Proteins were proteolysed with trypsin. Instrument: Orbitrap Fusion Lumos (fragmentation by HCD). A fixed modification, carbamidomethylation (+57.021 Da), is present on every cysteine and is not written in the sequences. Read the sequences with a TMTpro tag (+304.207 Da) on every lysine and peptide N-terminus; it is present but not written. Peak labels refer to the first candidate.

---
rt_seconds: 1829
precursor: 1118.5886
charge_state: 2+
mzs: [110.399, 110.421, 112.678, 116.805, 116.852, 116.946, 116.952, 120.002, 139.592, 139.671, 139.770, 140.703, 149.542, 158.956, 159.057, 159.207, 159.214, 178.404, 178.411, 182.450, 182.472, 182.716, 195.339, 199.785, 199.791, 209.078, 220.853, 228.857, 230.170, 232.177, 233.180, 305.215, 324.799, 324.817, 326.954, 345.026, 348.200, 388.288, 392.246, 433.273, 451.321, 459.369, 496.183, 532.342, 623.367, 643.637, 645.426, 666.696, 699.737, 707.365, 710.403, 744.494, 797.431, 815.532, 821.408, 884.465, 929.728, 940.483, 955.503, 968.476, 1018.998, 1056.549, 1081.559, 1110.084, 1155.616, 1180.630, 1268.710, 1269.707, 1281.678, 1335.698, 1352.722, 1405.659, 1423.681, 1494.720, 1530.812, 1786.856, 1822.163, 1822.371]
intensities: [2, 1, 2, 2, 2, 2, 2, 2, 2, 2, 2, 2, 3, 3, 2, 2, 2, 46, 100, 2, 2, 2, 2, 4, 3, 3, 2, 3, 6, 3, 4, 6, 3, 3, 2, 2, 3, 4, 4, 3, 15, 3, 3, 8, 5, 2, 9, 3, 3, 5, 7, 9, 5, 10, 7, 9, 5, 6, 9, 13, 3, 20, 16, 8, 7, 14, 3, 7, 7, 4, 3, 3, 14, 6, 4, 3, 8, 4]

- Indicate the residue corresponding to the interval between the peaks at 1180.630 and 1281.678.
  The gap comes to 101.048. The residue that fits is threonine (T), residue mass 101.048.

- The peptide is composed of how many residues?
  It has 16 residues.

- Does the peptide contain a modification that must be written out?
  Modifications to report: none.

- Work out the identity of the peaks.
  y1 +K = 451.321, y3 +GD = 623.367, y4 +S = 710.403, y5 +S = 797.431, y6 +S = 884.465, y7 +A = 955.503, y8 +T = 1056.549, y9 +V = 1155.616, y10 +L = 1268.710, b1 +S = 392.246, b4 +SNN = 707.365, b5 +N = 821.408, b6 +F = 968.476, b7 +L = 1081.559, b8 +V = 1180.630, b9 +T = 1281.678, b10 +A = 1352.722, b10-NH3 = 1335.698, a6 = 940.483, precursor-NH3 2+ = 1110.084, tag ion = 305.215

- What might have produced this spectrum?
  SSNNNFLVTASSSGDK 99%

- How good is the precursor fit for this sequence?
  A theoretical m/z of 1118.5887 puts the error at -0.1 ppm.

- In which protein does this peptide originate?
  Protein NEDD1 (NEDD1, Q8NHV4), residues 43 to 58.

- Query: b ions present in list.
  b1, b4, b5, b6, b7, b8, b9 and b10.

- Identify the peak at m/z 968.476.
  The signal at m/z 968.476 is annotated b6: the first 6 residues (SSNNNF), charge 1+.